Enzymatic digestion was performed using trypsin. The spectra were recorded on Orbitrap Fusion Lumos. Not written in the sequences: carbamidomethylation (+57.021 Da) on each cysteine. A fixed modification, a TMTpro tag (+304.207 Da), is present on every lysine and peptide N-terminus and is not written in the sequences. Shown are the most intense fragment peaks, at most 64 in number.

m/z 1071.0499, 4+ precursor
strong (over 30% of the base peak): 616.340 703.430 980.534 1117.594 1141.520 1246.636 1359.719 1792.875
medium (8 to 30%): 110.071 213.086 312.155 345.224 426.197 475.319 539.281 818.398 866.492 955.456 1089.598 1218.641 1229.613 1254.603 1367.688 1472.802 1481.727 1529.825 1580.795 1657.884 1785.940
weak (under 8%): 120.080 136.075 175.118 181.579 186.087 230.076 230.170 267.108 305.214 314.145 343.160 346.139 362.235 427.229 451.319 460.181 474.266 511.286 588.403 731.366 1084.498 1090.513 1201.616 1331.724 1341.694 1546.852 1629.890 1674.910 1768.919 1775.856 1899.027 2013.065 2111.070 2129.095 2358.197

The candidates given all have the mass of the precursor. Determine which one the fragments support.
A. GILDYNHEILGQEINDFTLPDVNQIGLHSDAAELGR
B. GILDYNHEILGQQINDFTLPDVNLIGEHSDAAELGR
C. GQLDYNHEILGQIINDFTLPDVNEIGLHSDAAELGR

(B)
Matched b and y ion counts: 20 for A, 29 for B and 15 for C.

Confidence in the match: 0.99
Fragment ions: b8 1246.636, b6 980.534, b9 1359.719, y11 1141.520, y6 616.340, b4 703.430, b7 1117.594, y17 1792.875, H immonium 110.071, y9 955.456, y12 1254.603, b10 1472.802, b12 1657.884, a8 1218.641, b13 1785.940, a7 1089.598, y8 818.398, int. PD 213.086, b5 866.492, y14 1481.727, b11 1529.825, b8-NH3 1229.613, int. PDVN 426.197, b2 475.319, y15 1580.795, int. PDVNL 539.281, y3 345.224, y13 1367.688, int. PDV 312.155, b3 588.403, y7 731.366, y10 1084.498, F immonium 120.080, b13-NH3 1768.919, y1 175.118, int. HE 267.108, Y immonium 136.075, b1 362.235, b15 2013.065, int. GQQ 314.145, int. ND 230.076, b14 1899.027, b18-H2O 2358.197, y17-NH3 1775.856, a9 1331.724, int. LGQQ 427.229, int. GQ 186.087, b16-NH3 2111.070, intact tag 305.214, y4 474.266, a12 1629.890, int. IND 343.160